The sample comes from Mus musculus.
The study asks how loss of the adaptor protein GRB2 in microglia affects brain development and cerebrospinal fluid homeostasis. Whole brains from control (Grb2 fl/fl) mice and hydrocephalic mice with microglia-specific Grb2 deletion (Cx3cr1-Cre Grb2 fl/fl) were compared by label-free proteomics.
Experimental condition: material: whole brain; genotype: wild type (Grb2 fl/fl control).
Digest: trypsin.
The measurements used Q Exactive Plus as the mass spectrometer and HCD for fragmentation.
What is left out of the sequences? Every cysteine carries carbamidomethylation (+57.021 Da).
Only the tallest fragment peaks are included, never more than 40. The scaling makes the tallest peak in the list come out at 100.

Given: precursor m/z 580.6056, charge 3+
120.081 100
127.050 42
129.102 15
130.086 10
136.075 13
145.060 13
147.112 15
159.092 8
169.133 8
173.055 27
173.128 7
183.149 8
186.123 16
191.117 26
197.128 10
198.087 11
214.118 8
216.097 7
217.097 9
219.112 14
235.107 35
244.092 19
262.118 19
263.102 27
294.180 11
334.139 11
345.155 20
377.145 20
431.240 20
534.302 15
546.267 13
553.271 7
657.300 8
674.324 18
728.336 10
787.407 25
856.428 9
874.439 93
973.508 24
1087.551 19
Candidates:
- GDAFDFNVSLQDHFK 0.99
Elemental formula: C79H110N20O25; Bonds covered: 11 of 14; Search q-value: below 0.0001; Protein match: Adaptin ear-binding coat-associated protein 1 (Necap1, Q9CR95); Residues: 114-128; Neutral mass: 1738.795 Da; Order not shown by the fragments: G1-D2, F4-F6
Peak labels:
120.081 100 imm. F
127.050 42 none
129.102 15 y1-H2O
130.086 10 y1-NH3
136.075 13 none
145.060 13 a2
147.112 15 y1
159.092 8 none
169.133 8 none
173.055 27 b2
173.128 7 none
183.149 8 none
186.123 16 internal NV-CO
191.117 26 internal AF-CO
197.128 10 none
198.087 11 none
214.118 8 internal NV
216.097 7 a3
217.097 9 none
219.112 14 internal AF
235.107 35 internal FD-CO
244.092 19 b3
262.118 19 internal FN
263.102 27 internal FD
294.180 11 y2
334.139 11 internal DAF
345.155 20 none
377.145 20 internal DFN
431.240 20 y3
534.302 15 none
546.267 13 y4
553.271 7 none
657.300 8 y5-NH3
674.324 18 y5
728.336 10 none
787.407 25 y6
856.428 9 y7-H2O
874.439 93 y7
973.508 24 y8
1087.551 19 y9